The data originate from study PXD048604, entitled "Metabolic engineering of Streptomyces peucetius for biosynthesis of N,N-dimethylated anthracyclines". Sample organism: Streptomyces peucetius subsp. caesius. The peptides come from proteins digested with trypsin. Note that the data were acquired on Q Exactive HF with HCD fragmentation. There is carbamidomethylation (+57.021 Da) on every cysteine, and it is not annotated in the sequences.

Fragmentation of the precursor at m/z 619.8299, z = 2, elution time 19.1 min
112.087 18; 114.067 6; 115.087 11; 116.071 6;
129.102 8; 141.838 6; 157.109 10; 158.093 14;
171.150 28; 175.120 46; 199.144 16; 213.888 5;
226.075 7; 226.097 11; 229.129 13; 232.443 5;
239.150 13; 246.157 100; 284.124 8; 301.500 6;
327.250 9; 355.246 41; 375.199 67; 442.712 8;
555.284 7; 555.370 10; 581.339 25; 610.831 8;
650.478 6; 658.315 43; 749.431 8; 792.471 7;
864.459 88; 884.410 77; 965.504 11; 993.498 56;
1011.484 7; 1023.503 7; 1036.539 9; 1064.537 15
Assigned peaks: y1 +R = 175.12, y2 +A = 246.16, y3 +E = 375.20, y6 +PAD = 658.32, y8 +PE = 884.41, y8^2 = 442.71, b2 +VV = 199.14, b3 +R = 355.25, b5 +PE = 581.34, b7 +PA = 749.43, b8 +D = 864.46, b9 +E = 993.50, b10 +A = 1064.54, y1-H2O = 157.11, y1-NH3 = 158.09, y2-NH3 = 229.13, a2 = 171.15, a3 = 327.25, a9 = 965.50, a10 = 1036.54, precursor-H2O^2 = 610.83, internal PAD = 284.12, imm(R-NH3) = 112.09
Top candidate: VVRPEPADEAR [very high, 99%]
Modifications: none | Precursor error: +3.0 ppm | Matched intensity: 85% | Bond coverage: 7 of 10 | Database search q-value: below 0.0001 | Source protein: Phosphoenolpyruvate carboxylase (ppc, A0ABY6I6E5) | Position in protein: 186-196 | Species: Streptomyces peucetius | Measured neutral mass: 1237.645 Da